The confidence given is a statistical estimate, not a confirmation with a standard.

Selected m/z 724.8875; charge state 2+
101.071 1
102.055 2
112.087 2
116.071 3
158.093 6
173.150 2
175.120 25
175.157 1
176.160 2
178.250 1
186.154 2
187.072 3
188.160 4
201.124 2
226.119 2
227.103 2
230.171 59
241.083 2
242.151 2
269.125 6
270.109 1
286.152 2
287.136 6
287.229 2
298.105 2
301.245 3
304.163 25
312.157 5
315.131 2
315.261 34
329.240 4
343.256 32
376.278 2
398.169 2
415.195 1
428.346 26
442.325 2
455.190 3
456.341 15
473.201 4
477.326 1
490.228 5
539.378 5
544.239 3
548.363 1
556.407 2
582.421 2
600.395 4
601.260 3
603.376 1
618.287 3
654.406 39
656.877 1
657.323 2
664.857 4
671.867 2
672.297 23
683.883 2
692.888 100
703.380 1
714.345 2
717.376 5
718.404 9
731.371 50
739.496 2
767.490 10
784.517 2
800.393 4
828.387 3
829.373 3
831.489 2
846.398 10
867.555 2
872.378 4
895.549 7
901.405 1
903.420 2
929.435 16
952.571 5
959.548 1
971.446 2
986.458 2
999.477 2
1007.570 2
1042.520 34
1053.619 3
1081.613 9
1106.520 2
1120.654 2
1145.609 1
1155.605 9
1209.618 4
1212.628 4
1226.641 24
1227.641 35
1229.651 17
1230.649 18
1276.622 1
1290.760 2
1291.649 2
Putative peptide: [+229.1629]-IIM[+15.9949]DLQGEER, firm
PTMs: a TMT 6/10/11-plex tag on the N-terminus and oxidation on M3
Formula: C58[13C]4H106N15[15N]O21S
Explained intensity: 69%
Cleavages seen: 8 of 9
Protein: ABC transporter related (Dhaf_4551, B8FWQ4)
Residues: 227-236
Taxon: Desulfitobacterium hafniense
Measured neutral mass: 1447.760 Da
Fragment matches:
m/z 175.12: y1+
m/z 304.16: y2+
m/z 490.23: y4+
m/z 618.29: y5+
m/z 731.37: y6+
m/z 846.40: y7+
m/z 1106.52: y9+
m/z 343.26: b1+
m/z 456.34: b2+
m/z 603.38: b3+
m/z 718.40: b4+
m/z 831.49: b5+
m/z 959.55: b6+
m/z 1145.61: b8+
m/z 158.09: y1-NH3+
m/z 286.15: y2-H2O+
m/z 287.14: y2-NH3+
m/z 415.20: y3-H2O+
m/z 473.20: y4-NH3+
m/z 601.26: y5-NH3+
m/z 714.35: y6-NH3+
m/z 828.39: y7-H2O+
m/z 829.37: y7-NH3+
m/z 929.44: y8-CH4SO+
m/z 1042.52: y9-CH4SO+
m/z 539.38: b3-CH4SO+
m/z 654.41: b4-CH4SO+
m/z 767.49: b5-CH4SO+
m/z 895.55: b6-CH4SO+
m/z 952.57: b7-CH4SO+
m/z 1081.61: b8-CH4SO+
m/z 315.26: a1+
m/z 428.35: a2+
m/z 692.89: precursor-CH4SO++
m/z 315.13: internal QGE
m/z 101.07: imm(Q)
m/z 102.06: imm(E)
m/z 112.09: imm(R-NH3)
m/z 230.17: whole tag

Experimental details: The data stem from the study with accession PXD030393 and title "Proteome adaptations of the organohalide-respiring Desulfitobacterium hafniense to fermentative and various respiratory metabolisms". This sample is of Desulfitobacterium hafniense DCB-2 origin. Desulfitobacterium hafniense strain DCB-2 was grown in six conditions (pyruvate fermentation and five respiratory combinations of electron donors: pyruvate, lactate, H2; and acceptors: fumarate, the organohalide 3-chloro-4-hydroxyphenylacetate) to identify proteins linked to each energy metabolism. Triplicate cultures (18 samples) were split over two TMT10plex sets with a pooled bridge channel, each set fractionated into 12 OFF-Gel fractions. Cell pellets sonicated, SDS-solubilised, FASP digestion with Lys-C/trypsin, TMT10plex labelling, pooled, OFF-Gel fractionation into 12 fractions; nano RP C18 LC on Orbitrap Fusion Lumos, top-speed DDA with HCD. Recorded for this sample: strain: DCB-2; material: cells; extract: OFF-Gel peptide fraction; fraction: 01. Proteins were subjected to digestion with trypsin. Instrument = Orbitrap Fusion Lumos; fragmentation = HCD.